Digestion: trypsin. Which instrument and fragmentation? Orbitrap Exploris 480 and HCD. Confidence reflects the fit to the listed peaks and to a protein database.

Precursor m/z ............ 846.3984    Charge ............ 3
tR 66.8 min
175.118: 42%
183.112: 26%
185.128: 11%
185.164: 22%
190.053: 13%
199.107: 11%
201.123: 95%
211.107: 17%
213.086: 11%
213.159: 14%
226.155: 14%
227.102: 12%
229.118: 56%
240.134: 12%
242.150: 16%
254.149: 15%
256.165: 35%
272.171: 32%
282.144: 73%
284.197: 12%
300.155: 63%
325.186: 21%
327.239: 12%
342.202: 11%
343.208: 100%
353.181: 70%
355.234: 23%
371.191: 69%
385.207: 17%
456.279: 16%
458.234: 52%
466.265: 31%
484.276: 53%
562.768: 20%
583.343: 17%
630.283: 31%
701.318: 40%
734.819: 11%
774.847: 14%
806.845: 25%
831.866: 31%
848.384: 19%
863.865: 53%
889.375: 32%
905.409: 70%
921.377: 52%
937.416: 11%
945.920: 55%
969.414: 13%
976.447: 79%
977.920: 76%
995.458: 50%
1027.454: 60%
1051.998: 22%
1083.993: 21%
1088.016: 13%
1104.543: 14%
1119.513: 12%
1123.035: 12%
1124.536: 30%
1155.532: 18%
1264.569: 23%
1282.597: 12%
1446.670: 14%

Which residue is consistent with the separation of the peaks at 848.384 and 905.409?
The step is 57.025; glycine (G) has residue mass 57.021 and matches it.

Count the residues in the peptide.
Peptide length = 25 residues.

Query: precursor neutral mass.
2536.173 Da, which is the difference m/z − 1.00728 multiplied by 3.

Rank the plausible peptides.
EVAALVIDNGSGM(ox)C(cam)KAGFAGDDAPR
Probability correct: 99%

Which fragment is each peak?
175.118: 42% y1
183.112: 26% ?
185.128: 11% internal AL
185.164: 22% internal LV-CO
190.053: 13% ?
199.107: 11% ?
201.123: 95% a2
211.107: 17% b2-H2O
213.086: 11% ?
213.159: 14% internal LV
226.155: 14% ?
227.102: 12% ?
229.118: 56% b2
240.134: 12% ?
242.150: 16% internal VAA
254.149: 15% ?
256.165: 35% internal AAL
272.171: 32% y2
282.144: 73% b3-H2O
284.197: 12% internal ALV
300.155: 63% b3
325.186: 21% ?
327.239: 12% ?
342.202: 11% ?
343.208: 100% y3
353.181: 70% b4-H2O
355.234: 23% internal VAAL
371.191: 69% b4
385.207: 17% ?
456.279: 16% a5
458.234: 52% y4
466.265: 31% b5-H2O
484.276: 53% b5
562.768: 20% ?
583.343: 17% b6
630.283: 31% y6
701.318: 40% y7
734.819: 11% y14^2
774.847: 14% y16-CH4SO^2
806.845: 25% y16^2
831.866: 31% y17-CH4SO^2
848.384: 19% y8
863.865: 53% y17^2
889.375: 32% y18-CH4SO^2
905.409: 70% y9
921.377: 52% y18^2
937.416: 11% ?
945.920: 55% y19-CH4SO^2
969.414: 13% y19-NH3^2
976.447: 79% y10
977.920: 76% y19^2
995.458: 50% y20-CH4SO^2
1027.454: 60% y20^2
1051.998: 22% y21-CH4SO^2
1083.993: 21% y21^2
1088.016: 13% ?
1104.543: 14% y11
1119.513: 12% y22^2
1123.035: 12% ?
1124.536: 30% ?
1155.532: 18% ?
1264.569: 23% y12
1282.597: 12% ?
1446.670: 14% ?

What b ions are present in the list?
b2, b3, b4, b5 and b6.